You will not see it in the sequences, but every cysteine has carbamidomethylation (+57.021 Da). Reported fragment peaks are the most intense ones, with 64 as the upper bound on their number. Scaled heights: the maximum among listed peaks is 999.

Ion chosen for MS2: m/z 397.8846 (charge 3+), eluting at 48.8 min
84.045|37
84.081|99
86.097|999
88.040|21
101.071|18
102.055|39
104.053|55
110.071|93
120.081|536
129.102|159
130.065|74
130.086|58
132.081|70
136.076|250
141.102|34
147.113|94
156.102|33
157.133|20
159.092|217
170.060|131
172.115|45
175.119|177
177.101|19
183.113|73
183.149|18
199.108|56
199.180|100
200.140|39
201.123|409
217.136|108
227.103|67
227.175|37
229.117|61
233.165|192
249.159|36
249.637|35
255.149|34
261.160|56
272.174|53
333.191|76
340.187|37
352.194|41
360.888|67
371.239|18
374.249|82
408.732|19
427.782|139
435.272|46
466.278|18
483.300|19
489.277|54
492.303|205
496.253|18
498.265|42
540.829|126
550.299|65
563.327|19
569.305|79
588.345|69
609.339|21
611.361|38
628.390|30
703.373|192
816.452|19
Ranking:
- DLFLDVDKAR 99%
Formula: C53H86N14O17
Mass error: +2.0 ppm
Ions assigned: 84.081 imm(K-NH3) | 86.097 imm(L/I) | 88.040 a1 | 120.081 imm(F) | 175.119 y1 | 200.140 KA internal | 201.123 a2 | 229.117 b2 | 233.165 LF-CO internal | 261.160 LF internal | 352.194 y6++ | 374.249 y3 | 408.732 y7++ | 489.277 b4 | 588.345 y5 | 703.373 b6 | 816.452 y7

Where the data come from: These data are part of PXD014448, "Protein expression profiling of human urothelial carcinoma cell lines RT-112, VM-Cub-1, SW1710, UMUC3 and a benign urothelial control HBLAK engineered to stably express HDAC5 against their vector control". The biological source of the sample is Homo sapiens. The study examines how stable lentiviral overexpression of HDAC5 changes the proteome of four urothelial carcinoma cell lines (RT112, VM-Cub-1, SW1710, UM-UC-3), each compared with its vector-only control. A benign immortalized urothelial cell line (HBLAK) with vector only was included as a non-cancerous reference. Sample conditions: strain: RT-112; material: cultured cells; genotype: empty vector control; health: urothelial carcinoma; medium: DMEM GlutaMAX with 10% fetal calf serum. Digestion of the proteins employed trypsin. The spectra come from Q Exactive, and fragmentation was by HCD.